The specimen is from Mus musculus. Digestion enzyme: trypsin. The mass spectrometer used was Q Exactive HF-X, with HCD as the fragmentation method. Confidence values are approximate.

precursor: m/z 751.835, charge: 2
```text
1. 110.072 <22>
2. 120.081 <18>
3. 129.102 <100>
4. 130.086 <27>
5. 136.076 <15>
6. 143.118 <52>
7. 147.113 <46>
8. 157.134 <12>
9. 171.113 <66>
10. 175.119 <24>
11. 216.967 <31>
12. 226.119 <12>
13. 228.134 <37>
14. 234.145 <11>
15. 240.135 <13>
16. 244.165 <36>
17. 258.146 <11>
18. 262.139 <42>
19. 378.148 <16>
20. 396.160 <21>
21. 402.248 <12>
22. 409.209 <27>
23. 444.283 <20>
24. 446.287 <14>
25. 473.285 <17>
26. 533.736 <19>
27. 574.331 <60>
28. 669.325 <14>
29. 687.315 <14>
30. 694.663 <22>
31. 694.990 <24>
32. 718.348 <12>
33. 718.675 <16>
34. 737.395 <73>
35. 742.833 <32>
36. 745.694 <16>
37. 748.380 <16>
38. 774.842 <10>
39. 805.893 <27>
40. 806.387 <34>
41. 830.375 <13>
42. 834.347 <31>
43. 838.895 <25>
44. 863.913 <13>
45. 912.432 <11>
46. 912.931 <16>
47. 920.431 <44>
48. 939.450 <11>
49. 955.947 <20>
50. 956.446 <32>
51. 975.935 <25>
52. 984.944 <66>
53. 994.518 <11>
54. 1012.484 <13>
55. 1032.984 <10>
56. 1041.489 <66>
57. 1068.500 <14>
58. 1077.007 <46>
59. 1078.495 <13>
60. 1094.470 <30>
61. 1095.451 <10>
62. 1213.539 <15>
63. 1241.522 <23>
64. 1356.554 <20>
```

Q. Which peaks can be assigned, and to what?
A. immonium F (120.081) | y1-H2O+ (129.102) | y1-NH3+ (130.086) | immonium Y (136.076) | y1+ (147.113) | y2+ (262.139) | y3+ (409.209) | y5+ (669.325) | y11++ (687.315) | precursor-H2O++ (742.833) | b7+ (834.347) | y7+ (939.450) | y8+ (1068.500) | b9+ (1094.470) | a10+ (1213.539) | b10+ (1241.522) | b11+ (1356.554)

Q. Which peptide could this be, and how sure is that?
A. ESSMERNPYFDK
Estimated confidence: 99%